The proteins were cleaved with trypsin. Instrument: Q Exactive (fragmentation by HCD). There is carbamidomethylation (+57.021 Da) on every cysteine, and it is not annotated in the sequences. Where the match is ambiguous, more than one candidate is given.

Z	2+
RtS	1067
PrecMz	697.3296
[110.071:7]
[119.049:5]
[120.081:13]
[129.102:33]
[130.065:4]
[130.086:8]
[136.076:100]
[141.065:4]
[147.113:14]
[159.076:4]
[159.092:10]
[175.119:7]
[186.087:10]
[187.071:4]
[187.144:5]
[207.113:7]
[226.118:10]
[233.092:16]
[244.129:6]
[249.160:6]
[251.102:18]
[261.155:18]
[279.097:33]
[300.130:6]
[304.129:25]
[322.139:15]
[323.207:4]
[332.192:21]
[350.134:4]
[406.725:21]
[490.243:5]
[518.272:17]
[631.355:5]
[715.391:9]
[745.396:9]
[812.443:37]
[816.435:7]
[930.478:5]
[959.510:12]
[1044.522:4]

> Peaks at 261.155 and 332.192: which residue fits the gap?
Observed 71.037, residue mass 71.037, matched to alanine (A).

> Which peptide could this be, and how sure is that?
{"YDANNANLWANK": "99%"}

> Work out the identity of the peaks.
129.102 y1-H2O; 130.086 y1-NH3; 136.076 immonium Y; 147.113 y1; 159.076 internal DA-CO; 159.092 immonium W; 186.087 internal AN; 187.071 internal DA; 244.129 y2-NH3; 251.102 a2; 261.155 y2; 279.097 b2; 300.130 internal ANN; 322.139 a3; 332.192 y3; 350.134 b3; 518.272 y4; 631.355 y5; 745.396 y6; 816.435 y7; 930.478 y8; 1044.522 y9

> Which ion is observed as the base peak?
That peak, m/z 136.076, is immonium Y: the immonium ion of tyrosine.

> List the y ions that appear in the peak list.
y1, y2, y3, y4, y5, y6, y7, y8 and y9.

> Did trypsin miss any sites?
No.

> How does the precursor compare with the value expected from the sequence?
From the calculated m/z, 697.3284, an error of +1.7 ppm follows.